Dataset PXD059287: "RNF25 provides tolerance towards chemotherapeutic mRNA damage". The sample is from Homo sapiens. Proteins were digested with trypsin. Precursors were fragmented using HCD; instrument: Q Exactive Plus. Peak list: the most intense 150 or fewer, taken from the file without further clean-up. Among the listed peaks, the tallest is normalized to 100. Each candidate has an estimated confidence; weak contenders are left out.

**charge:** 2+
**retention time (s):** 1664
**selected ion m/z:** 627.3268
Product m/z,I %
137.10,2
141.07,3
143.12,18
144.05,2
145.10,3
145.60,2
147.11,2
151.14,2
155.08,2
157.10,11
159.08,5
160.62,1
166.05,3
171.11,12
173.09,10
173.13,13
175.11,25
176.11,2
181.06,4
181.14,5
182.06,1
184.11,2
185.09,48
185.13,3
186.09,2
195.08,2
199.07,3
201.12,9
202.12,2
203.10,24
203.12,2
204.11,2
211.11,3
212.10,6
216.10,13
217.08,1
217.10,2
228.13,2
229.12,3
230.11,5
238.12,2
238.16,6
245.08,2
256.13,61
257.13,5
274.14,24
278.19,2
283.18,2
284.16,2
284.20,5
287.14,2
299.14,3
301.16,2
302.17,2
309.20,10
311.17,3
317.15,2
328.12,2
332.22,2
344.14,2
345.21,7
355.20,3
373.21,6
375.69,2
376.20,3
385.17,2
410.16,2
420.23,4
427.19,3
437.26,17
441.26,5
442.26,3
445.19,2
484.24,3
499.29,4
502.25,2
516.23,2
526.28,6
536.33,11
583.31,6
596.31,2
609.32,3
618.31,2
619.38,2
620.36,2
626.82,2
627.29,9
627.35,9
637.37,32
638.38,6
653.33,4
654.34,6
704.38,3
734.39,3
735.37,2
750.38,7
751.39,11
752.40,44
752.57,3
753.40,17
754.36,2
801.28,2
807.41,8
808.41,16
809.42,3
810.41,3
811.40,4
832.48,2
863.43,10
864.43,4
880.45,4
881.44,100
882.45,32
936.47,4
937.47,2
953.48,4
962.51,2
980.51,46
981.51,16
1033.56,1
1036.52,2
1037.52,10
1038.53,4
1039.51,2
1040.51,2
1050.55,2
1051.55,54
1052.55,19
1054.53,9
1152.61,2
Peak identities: 181.14 y1 +R[Label:13C(6)] | 238.16 y2 +G | 309.20 y3 +A | 437.26 y4 +Q | 536.33 y5 +V | 637.37 y6 +T | 752.40 y7 +D | 881.44 y8 +E | 980.51 y9 +V | 1051.55 y10 +A | 526.28 y10++ | 203.10 b2 +TT | 274.14 b3 +A | 373.21 b4 +V | 502.25 b5 +E | 420.23 y4-NH3 | 734.39 y7-H2O | 735.37 y7-NH3 | 863.43 y8-H2O | 185.09 b2-H2O | 256.13 b3-H2O | 355.20 b4-H2O | 484.24 b5-H2O | 175.11 a2 | 345.21 a4 | 143.12 internal AV-CO | 145.10 internal TA-CO | 155.08 internal TA-H2O | 171.11 internal AV | 173.09 internal TA | 173.13 internal TV-CO | 201.12 internal TV | 211.11 internal VE-H2O | 228.13 internal VQ | 229.12 internal VE | 245.08 internal ED | 344.14 internal VED | 176.11 a2 isotope | 186.09 b2-H2O isotope | 204.11 b2 isotope | 257.13 b3-H2O isotope | 638.38 y6 isotope | 753.40 y7 isotope | 882.45 y8 isotope | 981.51 y9 isotope | 1052.55 y10 isotope
Leading candidate: TTAVEDTVQAGR[Label:13C(6)]
Match probability: 99%
Next best: none in contention
Mods: a heavy SILAC label on R12 | Monoisotopic mass: 1252.6355 Da | Share of listed intensity explained: 71% | Protein's organism: Homo sapiens | Neutral mass: 1252.639 Da | Residues whose order the peaks leave open: none